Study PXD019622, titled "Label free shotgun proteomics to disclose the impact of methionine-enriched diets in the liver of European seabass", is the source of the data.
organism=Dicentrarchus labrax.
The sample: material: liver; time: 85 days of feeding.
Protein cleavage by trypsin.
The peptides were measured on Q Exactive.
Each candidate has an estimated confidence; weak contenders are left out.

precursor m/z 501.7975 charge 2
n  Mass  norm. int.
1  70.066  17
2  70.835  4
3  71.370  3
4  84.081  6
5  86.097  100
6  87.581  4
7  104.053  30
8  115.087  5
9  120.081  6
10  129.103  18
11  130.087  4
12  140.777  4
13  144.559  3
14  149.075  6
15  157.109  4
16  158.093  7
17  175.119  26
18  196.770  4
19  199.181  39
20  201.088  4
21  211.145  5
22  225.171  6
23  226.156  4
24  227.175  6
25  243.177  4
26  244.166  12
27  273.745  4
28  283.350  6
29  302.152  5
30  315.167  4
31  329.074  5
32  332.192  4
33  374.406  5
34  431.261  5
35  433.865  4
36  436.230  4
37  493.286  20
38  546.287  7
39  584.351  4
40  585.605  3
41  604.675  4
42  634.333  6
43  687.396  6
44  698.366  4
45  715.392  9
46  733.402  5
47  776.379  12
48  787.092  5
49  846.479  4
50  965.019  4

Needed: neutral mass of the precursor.
Taking the proton mass 1.00728 off the m/z and then multiplying by 2 gives 1001.580 Da.

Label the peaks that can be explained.
- y1 +R, 175.119
- y6, 634.333
- y7 +V, 733.402
- y8 +L, 846.479
- b6, 584.351
- b7 +M, 715.392
- y1-H2O, 157.109
- y1-NH3, 158.093
- b7-NH3, 698.366
- a7, 687.396
- p-NH3(2+), 493.286
- int. GML, 302.152
- int. VASG, 315.167
- L/I immonium, 86.097
- M immonium, 104.053

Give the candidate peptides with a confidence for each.
RLVASGMLR
Estimated probability: 0.99
Could also be: none close
Likely interfering peptide: LITEDVQGK [z=2] - b2 227.175, y3 332.192, y4 431.261, y5 546.287, y7 776.379